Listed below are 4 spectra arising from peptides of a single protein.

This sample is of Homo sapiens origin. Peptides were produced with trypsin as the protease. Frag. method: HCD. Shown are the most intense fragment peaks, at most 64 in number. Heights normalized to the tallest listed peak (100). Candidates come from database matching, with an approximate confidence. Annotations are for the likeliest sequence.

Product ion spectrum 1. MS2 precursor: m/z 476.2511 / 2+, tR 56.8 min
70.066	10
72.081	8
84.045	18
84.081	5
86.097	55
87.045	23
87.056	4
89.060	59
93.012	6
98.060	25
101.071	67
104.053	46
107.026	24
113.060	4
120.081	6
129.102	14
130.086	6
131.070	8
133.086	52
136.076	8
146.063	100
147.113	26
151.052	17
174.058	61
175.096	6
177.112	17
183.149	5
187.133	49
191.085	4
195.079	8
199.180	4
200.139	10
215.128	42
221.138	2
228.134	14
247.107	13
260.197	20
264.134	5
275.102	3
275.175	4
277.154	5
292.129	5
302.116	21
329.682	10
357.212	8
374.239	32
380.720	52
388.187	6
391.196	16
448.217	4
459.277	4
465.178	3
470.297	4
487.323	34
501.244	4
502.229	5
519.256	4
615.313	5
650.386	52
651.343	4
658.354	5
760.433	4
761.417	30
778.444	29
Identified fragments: y1 = 147.11 | y2 = 260.20 | y3 = 374.24 | y4 = 487.32 | y5 = 650.39 | y6 = 778.44 | b1 = 174.06 | b2 = 302.12 | b3 = 465.18 | y1-H2O = 129.10 | y1-NH3 = 130.09 | y3-NH3 = 357.21 | y4-NH3 = 470.30 | y6-NH3 = 761.42 | a1 = 146.06 | internal LN-CO = 200.14 | internal LN = 228.13 | internal QY-CO = 264.13 | internal YL = 277.15 | internal QY = 292.13 | internal YLN = 391.20 | internal QYLN = 519.26 | immonium Q-NH3 = 84.05 | immonium K-NH3 = 84.08 | immonium L/I = 86.10 | immonium N = 87.06 | immonium Q = 101.07 | immonium M = 104.05 | immonium Y = 136.08
Proposed sequence: [Acetyl]-MQYLNIK
Posterior probability: 0.99
Competing matches: -

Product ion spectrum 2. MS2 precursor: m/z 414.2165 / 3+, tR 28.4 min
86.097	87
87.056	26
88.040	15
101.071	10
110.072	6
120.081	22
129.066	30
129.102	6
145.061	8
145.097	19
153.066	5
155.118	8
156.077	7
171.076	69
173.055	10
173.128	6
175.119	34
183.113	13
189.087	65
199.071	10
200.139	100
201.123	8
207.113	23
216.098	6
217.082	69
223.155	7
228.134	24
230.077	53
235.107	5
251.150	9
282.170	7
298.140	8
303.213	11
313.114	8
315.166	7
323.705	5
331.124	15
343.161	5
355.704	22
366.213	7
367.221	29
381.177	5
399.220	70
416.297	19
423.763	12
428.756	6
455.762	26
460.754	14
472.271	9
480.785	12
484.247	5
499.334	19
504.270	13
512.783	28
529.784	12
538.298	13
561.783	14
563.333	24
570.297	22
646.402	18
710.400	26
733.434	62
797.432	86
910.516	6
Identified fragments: y1 = 175.12 | y2 = 303.21 | y3 = 416.30 | y4 = 563.33 | y4^2 = 282.17 | y5 = 710.40 | y5^2 = 355.70 | y6 = 797.43 | y6^2 = 399.22 | y7 = 910.52 | y7^2 = 455.76 | y8^2 = 512.78 | y9^2 = 570.30 | b2 = 217.08 | b3 = 331.12 | y3-NH3^2 = 200.14 | y4-CH4SO = 499.33 | y5-CH4SO = 646.40 | y5-CH4SO^2 = 323.71 | y6-CH4SO = 733.43 | y6-CH4SO^2 = 367.22 | y7-CH4SO^2 = 423.76 | y8-CH4SO^2 = 480.79 | y8-NH3^2 = 504.27 | y9-CH4SO^2 = 538.30 | y9-NH3^2 = 561.78 | b2-H2O = 199.07 | b3-H2O = 313.11 | a2 = 189.09 | internal IS-CO = 173.13 | internal IS-H2O = 183.11 | internal IS = 201.12 | internal SF-CO = 207.11 | internal NI = 228.13 | internal DN = 230.08 | internal SF = 235.11 | internal NIS = 315.17 | internal DNI = 343.16 | immonium L/I = 86.10 | immonium N = 87.06 | immonium D = 88.04 | immonium F = 120.08
Proposed sequence: TDNISFM[Oxidation]LKR
Posterior probability: 0.99
Competing matches: -

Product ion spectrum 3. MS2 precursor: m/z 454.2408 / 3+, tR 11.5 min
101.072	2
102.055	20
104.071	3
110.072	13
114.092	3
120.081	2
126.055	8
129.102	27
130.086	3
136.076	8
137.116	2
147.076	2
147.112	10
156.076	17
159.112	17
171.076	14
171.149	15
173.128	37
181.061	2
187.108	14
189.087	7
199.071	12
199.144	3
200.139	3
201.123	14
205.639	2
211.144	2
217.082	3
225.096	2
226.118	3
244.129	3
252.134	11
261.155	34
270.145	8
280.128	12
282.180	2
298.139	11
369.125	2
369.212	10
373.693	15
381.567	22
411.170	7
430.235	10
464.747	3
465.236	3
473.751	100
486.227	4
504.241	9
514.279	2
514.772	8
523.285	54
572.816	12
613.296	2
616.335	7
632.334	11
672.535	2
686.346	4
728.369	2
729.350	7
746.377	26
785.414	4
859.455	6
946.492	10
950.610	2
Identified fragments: y1 = 147.11 | y2 = 261.16 | y4 = 504.24 | y5 = 632.33 | y6 = 746.38 | y6^2 = 373.69 | y7 = 859.46 | y7^2 = 430.24 | y8 = 946.49 | y8^2 = 473.75 | y9^2 = 523.29 | y10^2 = 572.82 | y11^2 = 616.34 | b2 = 217.08 | y1-H2O = 129.10 | y1-NH3 = 130.09 | y2-NH3 = 244.13 | y4-H2O = 486.23 | y6-H2O = 728.37 | y6-NH3 = 729.35 | y8-H2O^2 = 464.75 | y8-NH3^2 = 465.24 | y9-H2O^2 = 514.28 | y9-NH3^2 = 514.77 | b2-H2O = 199.07 | b3-H2O = 298.14 | a1 = 102.06 | a2 = 189.09 | internal SV-CO = 159.11 | internal VV-CO = 171.15 | internal SI-CO = 173.13 | internal SV = 187.11 | internal VV = 199.14 | internal SI = 201.12 | immonium Q = 101.07
Proposed sequence: ESVVSINKQDNK
Posterior probability: 0.99
Competing matches: -

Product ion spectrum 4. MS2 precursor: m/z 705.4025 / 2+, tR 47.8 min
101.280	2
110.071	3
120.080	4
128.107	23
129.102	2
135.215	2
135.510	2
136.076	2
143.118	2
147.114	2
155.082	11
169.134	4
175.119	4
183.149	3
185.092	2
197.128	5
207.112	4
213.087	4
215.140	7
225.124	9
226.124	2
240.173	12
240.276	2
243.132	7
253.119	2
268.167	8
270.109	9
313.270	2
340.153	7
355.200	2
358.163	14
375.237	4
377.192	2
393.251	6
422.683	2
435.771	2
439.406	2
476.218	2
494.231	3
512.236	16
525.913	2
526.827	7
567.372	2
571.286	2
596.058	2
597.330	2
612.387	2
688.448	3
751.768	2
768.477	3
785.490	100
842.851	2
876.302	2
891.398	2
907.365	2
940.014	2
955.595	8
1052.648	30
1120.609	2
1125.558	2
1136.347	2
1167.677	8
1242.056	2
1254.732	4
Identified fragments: y1 = 175.12 | y3 = 375.24 | y7 = 785.49 | y7^2 = 393.25 | y9 = 955.60 | y10 = 1052.65 | y10^2 = 526.83 | y11 = 1167.68 | b2 = 243.13 | b3 = 358.16 | b5 = 512.24 | b2-H2O = 225.12 | b3-H2O = 340.15 | b5-H2O = 494.23 | a1 = 128.11 | a2 = 215.14 | internal PG = 155.08 | internal DP-CO = 185.09 | internal DP = 213.09 | internal PGI = 268.17 | internal DPG = 270.11
Proposed sequence: [Acetyl]-LSDPGIPITVLSR
Posterior probability: 0.99
Competing matches: -

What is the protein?
Tyrosine-protein kinase JAK1 (JAK1, P23458).

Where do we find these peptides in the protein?
MQYLNIK (1-7), ESVVSINKQDNK (379-390), TDNISFMLKR (533-542), LSDPGIPITVLSR (737-749).

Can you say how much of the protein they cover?
Out of 1154 residues, 42; that is 4%.